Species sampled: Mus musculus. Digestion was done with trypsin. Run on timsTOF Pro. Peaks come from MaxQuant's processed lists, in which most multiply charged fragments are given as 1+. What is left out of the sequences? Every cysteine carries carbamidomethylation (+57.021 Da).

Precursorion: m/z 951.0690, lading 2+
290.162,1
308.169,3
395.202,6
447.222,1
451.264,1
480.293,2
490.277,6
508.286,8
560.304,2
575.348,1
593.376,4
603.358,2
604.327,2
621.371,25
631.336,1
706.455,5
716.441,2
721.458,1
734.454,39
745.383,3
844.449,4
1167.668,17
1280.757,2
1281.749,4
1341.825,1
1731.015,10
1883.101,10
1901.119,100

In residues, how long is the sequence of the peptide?
Peptide length = 18 residues.

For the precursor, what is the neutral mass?
Subtract 1.00728 from the m/z and multiply the result by 2: 1900.123 Da.

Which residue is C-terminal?
Lysine, written K.

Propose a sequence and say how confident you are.
#1 GIHSLLLPLLVNAIGENK - 99%

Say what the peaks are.
447.222	y4
560.304	y5 +I
631.336	y6 +A
745.383	y7 +N
844.449	y8 +V
1167.668	y11 +PLL
1280.757	y12 +L
1731.015	y16
308.169	b3 +GIH
395.202	b4 +S
508.286	b5 +L
621.371	b6 +L
734.454	b7 +L
1341.825	b13
290.162	b3-H2O
490.277	b5-H2O
603.358	b6-H2O
716.441	b7-H2O
480.293	a5
593.376	a6
706.455	a7
1901.119	precursor
451.264	int IHSL

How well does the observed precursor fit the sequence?
That is an error of +4.7 ppm, since the calculated m/z is 951.0646.

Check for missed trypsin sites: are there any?
Zero missed sites.

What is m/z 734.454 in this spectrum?
The peak at m/z 734.454 belongs to b7, i.e. the first 7 residues (GIHSLLL), charge 1+.

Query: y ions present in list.
y4, y5, y6, y7, y8, y11, y12 and y16.